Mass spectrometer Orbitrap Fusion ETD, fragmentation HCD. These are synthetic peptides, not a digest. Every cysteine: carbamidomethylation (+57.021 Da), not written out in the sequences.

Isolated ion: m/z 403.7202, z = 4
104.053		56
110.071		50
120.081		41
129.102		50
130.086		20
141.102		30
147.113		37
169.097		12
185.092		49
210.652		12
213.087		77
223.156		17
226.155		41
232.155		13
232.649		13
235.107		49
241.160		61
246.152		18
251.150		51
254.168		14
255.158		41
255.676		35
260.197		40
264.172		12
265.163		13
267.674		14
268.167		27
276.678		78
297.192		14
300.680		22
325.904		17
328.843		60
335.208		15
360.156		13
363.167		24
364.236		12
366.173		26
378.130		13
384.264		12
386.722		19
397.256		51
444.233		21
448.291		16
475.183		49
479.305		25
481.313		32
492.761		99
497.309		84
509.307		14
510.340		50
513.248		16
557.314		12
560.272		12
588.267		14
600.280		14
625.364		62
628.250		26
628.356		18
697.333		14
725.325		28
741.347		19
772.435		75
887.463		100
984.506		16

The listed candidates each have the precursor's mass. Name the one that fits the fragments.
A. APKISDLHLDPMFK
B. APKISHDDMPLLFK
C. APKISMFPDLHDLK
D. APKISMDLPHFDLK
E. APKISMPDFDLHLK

Option E.

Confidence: confident, 99%
Identified fragments: {"Imm-M": 104.05, "Imm-H": 110.07, "Imm-F": 120.08, "y1-H2O": 129.10, "y1-NH3": 130.09, "a2": 141.10, "y1": 147.11, "b2": 169.10, "PD-CO internal": 185.09, "PD internal": 213.09, "LH-CO internal": 223.16, "PK internal": 226.16, "LH internal": 251.15, "y4++": 255.68, "y2": 260.20, "b3": 297.19, "y8+++": 328.84, "PDF internal": 360.16, "LHL internal": 364.24, "DLH internal": 366.17, "DFD internal": 378.13, "y6++": 386.72, "y3": 397.26, "y7++": 444.23, "PDFD internal": 475.18, "y8++": 492.76, "b5": 497.31, "y4": 510.34, "FDLH internal": 513.25, "PKISM internal": 557.31, "PDFDL internal": 588.27, "y5": 625.36, "PDFDLH internal": 725.33, "y6": 772.44, "y7": 887.46, "y8": 984.51}